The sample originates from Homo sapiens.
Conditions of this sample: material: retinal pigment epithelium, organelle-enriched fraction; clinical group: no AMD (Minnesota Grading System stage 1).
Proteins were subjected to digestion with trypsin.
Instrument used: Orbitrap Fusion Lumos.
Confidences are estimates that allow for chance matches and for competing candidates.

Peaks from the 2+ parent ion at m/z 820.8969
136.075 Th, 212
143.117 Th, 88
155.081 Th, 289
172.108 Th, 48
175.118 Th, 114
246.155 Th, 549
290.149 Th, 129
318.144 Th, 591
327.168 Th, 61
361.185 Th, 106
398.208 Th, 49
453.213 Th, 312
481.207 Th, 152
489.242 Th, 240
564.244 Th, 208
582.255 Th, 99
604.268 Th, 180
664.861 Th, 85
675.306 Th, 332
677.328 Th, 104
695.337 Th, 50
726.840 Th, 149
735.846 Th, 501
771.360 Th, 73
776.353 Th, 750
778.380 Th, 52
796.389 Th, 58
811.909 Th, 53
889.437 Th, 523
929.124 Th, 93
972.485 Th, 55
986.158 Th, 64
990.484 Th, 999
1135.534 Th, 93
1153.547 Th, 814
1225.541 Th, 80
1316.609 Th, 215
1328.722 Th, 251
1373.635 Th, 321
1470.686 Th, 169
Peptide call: VAPGYYTLTADQDAR (firm, 99%)
Molecular formula: C72H109N19O25
Precursor error: -3.0 ppm
Intensity explained: 82%
Cleavages seen: 14 of 14
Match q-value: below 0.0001
Taxon: Homo sapiens
Peak labels: 990.48 (y9), 1153.55 (y10), 776.35 (y7), 318.14 (internal PGY), 246.16 (y2), 889.44 (y8), 735.85 (y13++), 675.31 (y6), 1373.64 (y12), 155.08 (internal PG), 489.24 (y4), 1316.61 (y11), 136.08 (imm(Y)), 604.27 (y5), 1470.69 (y13), 481.21 (internal PGYY), 726.84 (y13-H2O++), 175.12 (y1), 361.19 (y3), 582.26 (internal PGYYT), 1135.53 (y10-H2O), 143.12 (a2), 771.36 (y14++), 695.34 (internal PGYYTL)